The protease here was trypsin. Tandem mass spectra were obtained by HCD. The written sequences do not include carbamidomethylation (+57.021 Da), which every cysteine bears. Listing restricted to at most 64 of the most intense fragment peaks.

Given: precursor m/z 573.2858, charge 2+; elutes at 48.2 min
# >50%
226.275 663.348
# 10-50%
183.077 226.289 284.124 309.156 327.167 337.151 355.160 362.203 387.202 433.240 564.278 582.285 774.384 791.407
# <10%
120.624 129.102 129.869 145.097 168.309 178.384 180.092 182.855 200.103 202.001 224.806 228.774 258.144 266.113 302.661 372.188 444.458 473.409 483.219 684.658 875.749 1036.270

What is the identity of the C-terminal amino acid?
Lysine, written K.

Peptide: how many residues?
Residue count: 11.

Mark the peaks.
| m/z | ion |
|---|---|
| 129.102 | y1-18 |
| 183.077 | b2 |
| 200.103 | internal AQ |
| 258.144 | y2-17 |
| 266.113 | b3-18 |
| 284.124 | b3 |
| 327.167 | a4 |
| 337.151 | b4-18 |
| 355.160 | b4 |
| 362.203 | y3 |
| 372.188 | internal ATAQ |
| 387.202 | y7-18(2+) |
| 433.240 | y4 |
| 483.219 | b5 |
| 564.278 | y5 |
| 582.285 | b6 |
| 663.348 | y6 |
| 774.384 | y7-17 |
| 791.407 | y7 |

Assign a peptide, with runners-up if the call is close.
[Gln->pyro-Glu]-QATAQVMASQK
Probability: 99%